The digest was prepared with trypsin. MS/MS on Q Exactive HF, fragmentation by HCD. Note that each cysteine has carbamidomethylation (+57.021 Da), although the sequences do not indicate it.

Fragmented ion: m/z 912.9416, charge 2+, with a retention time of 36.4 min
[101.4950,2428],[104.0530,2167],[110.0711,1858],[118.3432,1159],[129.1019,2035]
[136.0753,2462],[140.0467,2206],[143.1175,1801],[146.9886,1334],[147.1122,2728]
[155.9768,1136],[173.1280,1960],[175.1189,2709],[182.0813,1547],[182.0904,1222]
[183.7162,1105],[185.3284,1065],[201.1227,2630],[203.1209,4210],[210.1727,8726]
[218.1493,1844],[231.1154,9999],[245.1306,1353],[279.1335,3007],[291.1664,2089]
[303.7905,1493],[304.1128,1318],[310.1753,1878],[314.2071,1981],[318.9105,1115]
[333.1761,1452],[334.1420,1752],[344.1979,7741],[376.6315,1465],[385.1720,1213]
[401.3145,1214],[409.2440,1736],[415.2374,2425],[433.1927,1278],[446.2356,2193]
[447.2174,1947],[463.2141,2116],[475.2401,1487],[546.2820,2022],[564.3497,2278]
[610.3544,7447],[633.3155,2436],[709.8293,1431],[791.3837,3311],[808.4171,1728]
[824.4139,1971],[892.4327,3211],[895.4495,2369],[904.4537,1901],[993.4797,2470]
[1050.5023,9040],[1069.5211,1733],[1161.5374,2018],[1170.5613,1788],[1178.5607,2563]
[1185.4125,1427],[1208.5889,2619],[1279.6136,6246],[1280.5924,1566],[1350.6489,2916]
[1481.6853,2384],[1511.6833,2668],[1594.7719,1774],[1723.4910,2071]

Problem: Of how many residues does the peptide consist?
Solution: It contains 18 residues.

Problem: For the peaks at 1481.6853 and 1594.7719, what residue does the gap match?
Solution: The separation is 113.0866, consistent with leucine or isoleucine (L/I) at residue mass 113.0841.

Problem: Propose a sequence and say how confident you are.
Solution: MVLMATQGTTGTSVNDAK
Chance of being right: 99%

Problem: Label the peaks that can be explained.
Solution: 231.1154: b2, 1050.5023: y11, 344.1979: b3, 203.1209: a2, 791.3837: y8, 892.4327: y9, 1350.6489: y14, 147.1122: y1, 201.1227: y2-NH3, 1178.5607: y12, 993.4797: y10, 633.3155: y6, 415.2374: int. VLMA, 1481.6853: y15, 104.0530: immonium M, 129.1019: y1-H2O, 546.2820: b5, 1161.5374: y12-NH3, 447.2174: y4, 218.1493: y2, 1594.7719: y16, 475.2401: b4, 333.1761: y3, 245.1306: int. LM

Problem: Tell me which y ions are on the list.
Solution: y1, y2, y3, y4, y6, y8, y9, y10, y11, y12, y14, y15 and y16.

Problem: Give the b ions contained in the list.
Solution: b2, b3, b4 and b5.